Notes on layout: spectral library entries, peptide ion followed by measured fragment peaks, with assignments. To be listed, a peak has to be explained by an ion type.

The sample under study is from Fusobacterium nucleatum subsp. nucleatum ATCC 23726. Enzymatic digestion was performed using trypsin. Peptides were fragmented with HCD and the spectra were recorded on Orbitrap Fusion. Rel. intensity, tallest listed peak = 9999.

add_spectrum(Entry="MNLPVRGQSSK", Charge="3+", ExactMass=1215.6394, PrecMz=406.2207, Mz=[129.102, 130.086, 147.113, 216.135, 218.096, 229.065, 234.145, 246.091, 321.178, 353.230, 381.216, 410.252, 420.739, 421.233, 429.744, 486.286, 506.258, 534.795, 538.311, 625.341, 645.334, 662.360, 744.403, 761.428, 840.471, 841.457, 858.481], abundance=[7480, 4499, 4758, 1659, 704, 1958, 4409, 4587, 1324, 1187, 1424, 792, 954, 962, 6762, 1011, 1078, 444, 1676, 5678, 948, 1055, 926, 1517, 1224, 2008, 9999], annotation=["y1-H2O", "y1-NH3", "y1", "y2-H2O", "a2", "b2-NH3", "y2", "b2", "y3", "int(PVR)", "y7^2", "int(PVRG)", "y8-H2O^2", "y8-NH3^2", "y8^2", "y9^2", "y5", "y10-NH3^2", "int(PVRGQ)", "int(PVRGQS)", "y6-NH3", "y6", "y7-NH3", "y7", "y8-H2O", "y8-NH3", "y8"])
Certainty: high

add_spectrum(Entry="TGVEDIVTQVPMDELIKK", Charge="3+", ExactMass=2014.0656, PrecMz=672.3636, Mz=[159.077, 240.135, 258.145, 275.208, 311.172, 328.188, 329.183, 344.128, 344.147, 358.162, 369.178, 387.188, 388.293, 401.167, 428.251, 429.235, 457.230, 473.171, 484.205, 487.274, 489.203, 501.377, 502.216, 586.256, 587.306, 597.289, 615.300, 630.420, 696.359, 699.340, 714.368, 745.448, 797.406, 876.494, 925.467, 973.541, 1072.609, 1183.643, 1200.667, 1301.716], abundance=[1262, 396, 1235, 1019, 648, 363, 889, 1340, 475, 1857, 354, 609, 582, 402, 358, 464, 475, 2405, 1121, 1648, 439, 657, 1612, 3779, 679, 803, 2198, 790, 446, 1919, 1099, 1120, 594, 1102, 420, 9999, 1369, 467, 353, 1207], annotation=["b2", "b3-H2O", "b3", "y2", "int(VTQ-H2O)", "int(DIV)", "int(VTQ)", "int(PMD)", "int(VED)", "int(EDI)", "b4-H2O", "b4", "y3", "int(GVED)", "int(VTQV)", "int(DIVT)", "int(VEDI)", "int(PMDE)", "b5-H2O", "y8^2", "int(MDEL)", "y4", "b5", "int(PMDEL)", "a6", "b6-H2O", "b6", "y5", "b7-H2O", "int(PMDELI)", "b7", "y6", "b8-H2O", "y7", "b9-H2O", "y8", "y9", "y10-NH3", "y10", "y11"])
Certainty: high